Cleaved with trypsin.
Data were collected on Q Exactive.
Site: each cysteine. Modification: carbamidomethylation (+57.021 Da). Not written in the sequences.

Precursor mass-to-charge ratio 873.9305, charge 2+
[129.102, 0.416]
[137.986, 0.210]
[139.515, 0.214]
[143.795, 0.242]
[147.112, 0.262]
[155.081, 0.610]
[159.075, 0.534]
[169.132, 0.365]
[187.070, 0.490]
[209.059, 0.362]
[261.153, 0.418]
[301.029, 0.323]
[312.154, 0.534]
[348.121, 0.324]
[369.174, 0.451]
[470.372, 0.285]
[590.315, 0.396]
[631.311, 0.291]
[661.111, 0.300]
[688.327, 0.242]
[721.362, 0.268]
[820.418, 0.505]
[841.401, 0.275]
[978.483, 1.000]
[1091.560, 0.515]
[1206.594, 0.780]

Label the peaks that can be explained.
- 147.112: y1+
- 261.153: y2+
- 590.315: y5+
- 721.362: y6+
- 820.418: y7+
- 978.483: y9+
- 1091.560: y10+
- 1206.594: y11+
- 159.075: b2+
- 129.102: y1-H2O+
- 155.081: internal-GP
- 187.070: internal-GE
- 312.154: internal-PVD
- 348.121: internal-MTD
- 369.174: internal-GPVD

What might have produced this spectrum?
TGEGPVDISAVMTDLNK (confidence 99%)

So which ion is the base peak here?
The ion y9+ accounts for m/z 978.483: the last 9 residues (SAVMTDLNK), charge 1+.

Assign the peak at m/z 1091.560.
The ion observed at m/z 1091.560 is y10+. It represents the last 10 residues (ISAVMTDLNK), charge 1+.